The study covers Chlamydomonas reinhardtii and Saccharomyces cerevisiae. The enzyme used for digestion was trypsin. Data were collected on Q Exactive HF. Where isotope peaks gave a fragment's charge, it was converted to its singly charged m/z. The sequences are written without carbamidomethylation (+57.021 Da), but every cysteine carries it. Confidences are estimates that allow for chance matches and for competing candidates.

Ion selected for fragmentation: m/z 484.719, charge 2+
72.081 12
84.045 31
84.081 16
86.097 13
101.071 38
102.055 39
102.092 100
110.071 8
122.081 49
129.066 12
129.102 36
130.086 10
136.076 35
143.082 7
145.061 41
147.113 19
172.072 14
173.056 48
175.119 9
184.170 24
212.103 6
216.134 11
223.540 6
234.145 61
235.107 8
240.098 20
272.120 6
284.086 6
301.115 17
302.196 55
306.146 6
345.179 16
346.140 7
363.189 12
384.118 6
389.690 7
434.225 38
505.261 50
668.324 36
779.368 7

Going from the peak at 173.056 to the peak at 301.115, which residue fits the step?
Observed difference: 128.059. Matching residue: glutamine (Q). Residue mass: 128.059.

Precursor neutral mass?
In daltons, 967.423, from (m/z − 1.00728) × 2.

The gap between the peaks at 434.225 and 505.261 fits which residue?
Observed difference: 71.036. Matching residue: alanine (A). Residue mass: 71.037.

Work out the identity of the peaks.
y1	147.113
y2	234.145
y3	363.189
y4	434.225
y5	505.261
y6	668.324
b1	173.056
b2	301.115
y1-H2O	129.102
y1-NH3	130.086
y2-H2O	216.134
y3-H2O	345.179
y7-H2O++	389.690
b2-NH3	284.086
a1	145.061
int(AA)	143.082
int(YA)	235.107
int(YAA)	306.146
immonium E-H2O	84.045
immonium K-NH3	84.081
immonium Q	101.071
immonium E	102.055
immonium Y	136.076

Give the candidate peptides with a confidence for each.
[+43.0058]-EQYAAESK
P(correct): 90%

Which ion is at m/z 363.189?
The peak at m/z 363.189 comes from y3, that is, the last 3 residues (ESK), charge 1+.

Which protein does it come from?
Large ribosomal subunit protein uL18 (RPL5, P26321, Saccharomyces cerevisiae), residues 263 to 270.